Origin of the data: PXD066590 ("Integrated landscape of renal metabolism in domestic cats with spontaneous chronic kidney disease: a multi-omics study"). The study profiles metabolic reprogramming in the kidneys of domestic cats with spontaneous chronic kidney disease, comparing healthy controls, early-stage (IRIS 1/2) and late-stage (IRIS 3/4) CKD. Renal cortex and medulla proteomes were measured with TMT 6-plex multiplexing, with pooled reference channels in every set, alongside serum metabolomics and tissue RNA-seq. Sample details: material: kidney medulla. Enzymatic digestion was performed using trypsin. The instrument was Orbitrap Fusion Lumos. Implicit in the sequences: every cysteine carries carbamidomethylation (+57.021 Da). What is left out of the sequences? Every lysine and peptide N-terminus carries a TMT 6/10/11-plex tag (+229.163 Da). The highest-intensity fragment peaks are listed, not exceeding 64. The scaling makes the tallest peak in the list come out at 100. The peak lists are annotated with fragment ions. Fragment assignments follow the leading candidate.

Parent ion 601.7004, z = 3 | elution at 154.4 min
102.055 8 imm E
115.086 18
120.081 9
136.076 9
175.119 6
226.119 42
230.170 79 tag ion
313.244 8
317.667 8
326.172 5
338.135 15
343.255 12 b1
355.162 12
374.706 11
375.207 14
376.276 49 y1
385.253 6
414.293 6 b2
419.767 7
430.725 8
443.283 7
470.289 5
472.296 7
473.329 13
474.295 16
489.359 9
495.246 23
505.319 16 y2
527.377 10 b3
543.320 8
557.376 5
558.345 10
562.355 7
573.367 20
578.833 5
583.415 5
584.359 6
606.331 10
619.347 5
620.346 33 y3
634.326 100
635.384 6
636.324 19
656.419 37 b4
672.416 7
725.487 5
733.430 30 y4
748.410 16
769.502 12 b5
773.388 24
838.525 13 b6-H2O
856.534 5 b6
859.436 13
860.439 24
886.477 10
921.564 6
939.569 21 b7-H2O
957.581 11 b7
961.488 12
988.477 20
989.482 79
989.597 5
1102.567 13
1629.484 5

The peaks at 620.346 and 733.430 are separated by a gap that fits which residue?
Gap 113.084: leucine or isoleucine (L/I), residue mass 113.084.

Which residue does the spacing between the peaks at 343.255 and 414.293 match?
Here the gap is 71.038, a match for alanine (A) with its residue mass of 71.037.

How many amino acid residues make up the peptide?
Number of residues: 12.

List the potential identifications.
  LAIELSTLLDEK | high, 99%

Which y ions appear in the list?
y1, y2, y3 and y4.

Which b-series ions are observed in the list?
b1, b2, b3, b4, b5, b6 and b7.

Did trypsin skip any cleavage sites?
No missed cleavages.

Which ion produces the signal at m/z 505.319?
The peak at m/z 505.319 belongs to y2, i.e. the last 2 residues (EK), charge 1+.